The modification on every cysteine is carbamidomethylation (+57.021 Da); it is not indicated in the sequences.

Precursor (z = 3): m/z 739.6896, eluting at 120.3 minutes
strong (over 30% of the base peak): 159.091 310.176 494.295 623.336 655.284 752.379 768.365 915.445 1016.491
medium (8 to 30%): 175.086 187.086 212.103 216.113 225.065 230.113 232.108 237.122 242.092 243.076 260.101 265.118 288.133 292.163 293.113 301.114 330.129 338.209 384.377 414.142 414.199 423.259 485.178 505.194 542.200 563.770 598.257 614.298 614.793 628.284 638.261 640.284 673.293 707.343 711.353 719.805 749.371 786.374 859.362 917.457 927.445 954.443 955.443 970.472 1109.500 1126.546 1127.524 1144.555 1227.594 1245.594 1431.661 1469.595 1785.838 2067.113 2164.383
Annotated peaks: y(2) +YK 310.176; y(3) +L 423.259; y(4) +A 494.295; y(5) +E 623.336; y(6) +E 752.379; y(7) +Y 915.445; y(8) +T 1016.491; y(9) +Q 1144.555; y(10) +T 1245.594; y(11) +W 1431.661; b(2) +GW[Oxidation] 260.101; b(6) 673.293; b(7) +I 786.374; y(2)-H2O 292.163; y(9)-H2O 1126.546; y(9)-NH3 1127.524; y(9)-H2O++ 563.770; y(10)-H2O 1227.594; y(10)-H2O++ 614.298; y(10)-NH3++ 614.793; y(11)-H2O++ 707.343; y(16)-H2O++ 970.472; b(2)-H2O 242.092; b(4)-H2O 414.142; b(5)-H2O 542.200; b(6)-H2O 655.284; b(7)-H2O 768.365; b(8)-H2O 954.443; a(2) 232.108; TQ-H2O internal 212.103; TQ internal 230.113; TY-CO internal 237.122; TY internal 265.118; WT internal 288.133; YE internal 293.113; GDQ internal 301.114; EEA internal 330.129; GDQL internal 414.199; immonium W 159.091; b(8)-H2O 13C 955.443
Ranking:
* GW[Oxidation]GDQLIWTQTYEEALYK (confidence 75%)
* something unlisted (confidence 25%)

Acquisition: This one is from Homo sapiens. Recorded for this sample: material: cell line lysate, R-catcher-enriched proteins; treatment: R-catcher pull-down (N-terminal arginylation binder); extract: whole-protein tryptic digest, high-pH RPLC fractionated; fraction: high-pH fraction 11. Proteins were digested with trypsin. Instrument = Q Exactive; fragmentation = HCD.